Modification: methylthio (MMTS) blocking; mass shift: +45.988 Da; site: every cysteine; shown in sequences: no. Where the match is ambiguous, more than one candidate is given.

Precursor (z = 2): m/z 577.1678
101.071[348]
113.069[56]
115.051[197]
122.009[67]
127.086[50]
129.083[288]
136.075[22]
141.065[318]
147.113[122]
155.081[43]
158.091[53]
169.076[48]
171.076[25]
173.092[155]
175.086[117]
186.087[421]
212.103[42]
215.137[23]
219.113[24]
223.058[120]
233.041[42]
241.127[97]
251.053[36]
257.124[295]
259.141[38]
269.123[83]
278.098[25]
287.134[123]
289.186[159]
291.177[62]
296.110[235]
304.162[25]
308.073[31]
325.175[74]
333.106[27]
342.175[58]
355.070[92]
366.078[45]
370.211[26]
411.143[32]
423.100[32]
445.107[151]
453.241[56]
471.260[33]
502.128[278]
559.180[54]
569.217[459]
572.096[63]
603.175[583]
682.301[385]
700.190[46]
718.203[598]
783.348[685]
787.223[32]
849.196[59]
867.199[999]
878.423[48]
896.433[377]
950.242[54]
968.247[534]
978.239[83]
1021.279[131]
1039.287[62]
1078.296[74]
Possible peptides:
1. GGATCDTGCCK - 99%
Modifications: only the fixed ones
Chemical formula: C39H68N12O16S6
Theoretical neutral mass: 1152.3200 Da
Mass error: +0.9 ppm
Cleavages seen: 9 of 10
Observed mass: 1152.321 Da
Assigned peaks: 147.11 y1, 296.11 y2, 445.11 y3, 502.13 y4, 603.18 y5, 718.20 y6, 867.20 y7, 968.25 y8, 1039.29 y9, 115.05 b2, 186.09 b3, 287.13 b4, 278.10 y2-H2O, 700.19 y6-H2O, 849.20 y7-H2O, 950.24 y8-H2O, 1021.28 y9-H2O, 1078.30 y10-H2O, 269.12 b4-H2O, 158.09 a3, 259.14 a4, 155.08 int(AT-H2O), 173.09 int(AT), 223.06 int(TC-CO), 233.04 int(TC-H2O), 251.05 int(TC), 308.07 int(TGC), 366.08 int(TCD), 423.10 int(CDTG)
Likely co-fragmented peptide: AGQLTLGTSCR [z=2] - 257.12 b3, 370.21 b4, 471.26 b5, 569.22 y5, 682.30 y6, 783.35 y7, 896.43 y8

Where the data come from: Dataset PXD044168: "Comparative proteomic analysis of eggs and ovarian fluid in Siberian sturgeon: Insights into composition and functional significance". Species sampled: Acipenser baerii. Proteins were proteolysed with trypsin. Mass spectrometer: Orbitrap Exploris 480.